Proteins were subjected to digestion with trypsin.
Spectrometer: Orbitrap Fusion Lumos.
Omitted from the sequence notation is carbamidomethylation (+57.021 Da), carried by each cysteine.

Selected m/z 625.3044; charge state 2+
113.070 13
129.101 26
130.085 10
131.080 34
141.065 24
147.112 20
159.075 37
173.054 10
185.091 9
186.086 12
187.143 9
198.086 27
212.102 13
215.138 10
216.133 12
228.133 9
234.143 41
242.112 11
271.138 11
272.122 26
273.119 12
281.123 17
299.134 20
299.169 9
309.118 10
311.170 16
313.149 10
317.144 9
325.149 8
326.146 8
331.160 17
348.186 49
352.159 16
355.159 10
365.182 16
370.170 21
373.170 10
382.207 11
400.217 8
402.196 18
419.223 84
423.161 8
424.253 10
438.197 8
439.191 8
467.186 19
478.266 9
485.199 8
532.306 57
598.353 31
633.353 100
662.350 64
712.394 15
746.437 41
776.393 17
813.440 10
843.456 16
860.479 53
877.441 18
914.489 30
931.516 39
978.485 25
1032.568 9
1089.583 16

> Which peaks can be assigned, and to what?
y1 147.112, y3 365.182, y4 478.266, y6 662.350, y7 776.393, y8 877.441, y9 978.485, b2 173.054, b3 272.122, b4 373.170, y1-H2O 129.101, y1-NH3 130.085, y6-CH4SO 598.353, y7-CH4SO 712.394, y8-CH4SO 813.440, y9-CH4SO 914.489, b4-H2O 355.159

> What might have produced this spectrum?
DGVTTNPSLM[+15.9949]AK
Probability correct: 99%

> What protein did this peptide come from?
Probable transaldolase (tal, A5FID4), residues 23 to 34.

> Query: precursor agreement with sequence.
-6.2 ppm, based on a calculated m/z of 625.3083.

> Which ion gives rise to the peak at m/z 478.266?
The m/z 478.266 peak is y4, meaning the last 4 residues (LMAK), charge 1+.

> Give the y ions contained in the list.
y1, y3, y4, y6, y7, y8 and y9.